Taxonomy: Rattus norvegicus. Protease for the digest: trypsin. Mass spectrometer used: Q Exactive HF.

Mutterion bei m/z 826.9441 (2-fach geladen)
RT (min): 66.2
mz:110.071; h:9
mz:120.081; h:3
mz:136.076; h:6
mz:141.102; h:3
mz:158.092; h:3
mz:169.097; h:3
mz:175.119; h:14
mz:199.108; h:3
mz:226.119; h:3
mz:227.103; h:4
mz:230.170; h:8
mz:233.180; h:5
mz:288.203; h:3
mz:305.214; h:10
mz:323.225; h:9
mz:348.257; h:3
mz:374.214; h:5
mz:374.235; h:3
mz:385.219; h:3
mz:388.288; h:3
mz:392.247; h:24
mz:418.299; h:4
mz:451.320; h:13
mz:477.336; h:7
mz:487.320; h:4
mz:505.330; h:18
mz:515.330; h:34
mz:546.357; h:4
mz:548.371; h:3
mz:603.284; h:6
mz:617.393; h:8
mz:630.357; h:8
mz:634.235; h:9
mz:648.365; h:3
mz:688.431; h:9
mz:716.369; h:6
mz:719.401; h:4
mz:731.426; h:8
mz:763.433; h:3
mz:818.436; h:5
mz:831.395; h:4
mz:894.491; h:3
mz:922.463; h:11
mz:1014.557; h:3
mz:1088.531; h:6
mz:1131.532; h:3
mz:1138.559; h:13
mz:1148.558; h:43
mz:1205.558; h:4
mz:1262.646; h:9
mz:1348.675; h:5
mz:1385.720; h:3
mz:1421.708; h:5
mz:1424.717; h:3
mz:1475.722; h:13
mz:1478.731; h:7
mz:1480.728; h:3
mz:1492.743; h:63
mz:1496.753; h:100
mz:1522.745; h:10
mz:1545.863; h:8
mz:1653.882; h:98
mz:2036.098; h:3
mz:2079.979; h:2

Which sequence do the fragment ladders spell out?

With a charge of 2+, the precursor at m/z 826.9441 amounts to 1651.874 Da as a neutral molecule.

Start at 19.018 (water plus a proton) and follow the y series from the C-terminus:
y1 175.119: +156.101 = R
y2 288.203: +113.084 = L/I
y4 515.330: +227.127 = a gap, perhaps A + R, or L/I + N, or Q + V
y5 630.357: +115.027 = D
y7 922.463: +292.106 = a gap, perhaps E + Y
y9 1148.558: +226.095 = a gap, perhaps E + P
From the last y ion up to MH+: 504.32 = a gap, perhaps L/I + S, or T + V, after taking off the terminal +304.21

b fragments, read from the N-terminus, starting with one proton (1.007):
b1 392.247: +391.240 = S with the terminal +304.21
b2 505.330: +113.083 = L/I
b4 731.426: +226.096 = a gap, perhaps E + P
b5 894.491: +163.065 = Y
b7 1138.559: +244.068 = a gap, perhaps D + E

From b 894.491, y 630.357 and the neutral mass: 129.04 = E

Combined: [TMTpro]-SL<226.096>YED<227.127>LR. These steps give only the mass of each gap. Leu and Ile weigh the same, so both are written L.

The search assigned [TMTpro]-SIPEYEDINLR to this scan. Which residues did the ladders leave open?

226.096 = PE (calculated 226.095)
227.127 = IN (calculated 227.127)
Calculated mass 1651.874 Da; observed 1651.874 Da.

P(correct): 99%
Ion assignments: imm(Y) at 136.076; y1-NH3 at 158.092; y1 at 175.119; y2 at 288.203; tag ion at 305.214; y3-NH3 at 385.219; b1 at 392.247; a2 at 477.336; b2-H2O at 487.320; b2 at 505.330; y4 at 515.330; y5 at 630.357; internal-PEYED at 634.235; b4 at 731.426; precursor-NH3(2+) at 818.436; b5 at 894.491; y7 at 922.463; y9-NH3 at 1131.532; b7 at 1138.559; y9 at 1148.558